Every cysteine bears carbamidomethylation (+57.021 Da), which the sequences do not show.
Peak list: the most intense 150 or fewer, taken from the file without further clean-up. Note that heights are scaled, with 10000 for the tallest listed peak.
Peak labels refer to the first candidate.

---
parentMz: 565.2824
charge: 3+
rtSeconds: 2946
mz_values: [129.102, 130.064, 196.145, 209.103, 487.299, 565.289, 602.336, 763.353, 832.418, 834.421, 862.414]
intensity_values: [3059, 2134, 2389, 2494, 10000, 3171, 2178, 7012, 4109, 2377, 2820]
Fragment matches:
y4+ 487.30
b6+ 763.35
y7+ 832.42
a7+ 834.42
b7+ 862.41
Candidate: DRFWTGVTEDPKSR [90%]
Formula: C74H112N22O24; Monoisotopic mass: 1692.8220 Da; Backbone bonds with an ion: 3 of 13; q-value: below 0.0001; Observed mass: 1692.825 Da; Order taken from the database: D1-G6, T8-D10, P11-R14

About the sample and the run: Source species: Microbacterium sp. enzyme=trypsin. Data were collected on Q Exactive HF.